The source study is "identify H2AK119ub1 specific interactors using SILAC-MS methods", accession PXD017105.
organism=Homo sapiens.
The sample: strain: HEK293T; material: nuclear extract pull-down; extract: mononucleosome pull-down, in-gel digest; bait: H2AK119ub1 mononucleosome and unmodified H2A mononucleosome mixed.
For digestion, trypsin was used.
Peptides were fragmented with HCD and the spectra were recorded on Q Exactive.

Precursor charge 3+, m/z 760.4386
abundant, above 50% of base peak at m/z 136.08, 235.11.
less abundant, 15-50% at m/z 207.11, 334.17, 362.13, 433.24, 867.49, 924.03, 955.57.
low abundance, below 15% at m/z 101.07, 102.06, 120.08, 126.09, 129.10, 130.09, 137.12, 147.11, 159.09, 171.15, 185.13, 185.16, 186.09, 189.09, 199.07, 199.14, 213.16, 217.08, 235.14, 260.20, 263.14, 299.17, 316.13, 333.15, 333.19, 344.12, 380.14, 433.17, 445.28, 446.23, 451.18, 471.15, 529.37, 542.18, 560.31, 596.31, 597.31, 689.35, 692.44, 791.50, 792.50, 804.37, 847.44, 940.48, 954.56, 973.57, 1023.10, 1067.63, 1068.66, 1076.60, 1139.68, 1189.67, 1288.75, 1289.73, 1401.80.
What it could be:
* AYVVLGQFLVLK[Label:13C(6)15N(2)]K[Label:13C(6)15N(2)]DEDLFR[Label:13C(6)15N(4)] (0.99)
Mods: a heavy SILAC label on K12, a heavy SILAC label on K13 and a heavy SILAC label on R19
Chemical formula: C89[13C]18H169N17[15N]8O28
Monoisotopic mass: 2278.2936 Da
Error: +0.2 ppm
Share of listed intensity explained: 63%
Cleavages seen: 13 of 18
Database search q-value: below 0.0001
Organism: Homo sapiens
Measured neutral mass: 2278.294 Da
Order not fixed by the main ion series: A1-Y2, G6-L9, L17-F18
What each peak is:
185.13 y1
445.28 y3
560.31 y4
689.35 y5
804.37 y6
940.48 y7
1076.60 y8
1189.67 y9
1288.75 y10
867.49 y14²⁺
924.03 y15²⁺
973.57 y16²⁺
1023.10 y17²⁺
235.11 b2
334.17 b3
433.24 b4
207.11 a2
171.15 internal VV-CO
185.16 internal VL-CO
186.09 internal GQ
199.14 internal VV
213.16 internal VL
235.14 internal YV-CO
263.14 internal YV
299.17 internal LGQ
333.15 internal GQF
101.07 imm. Q
102.06 imm. E
120.08 imm. F
136.08 imm. Y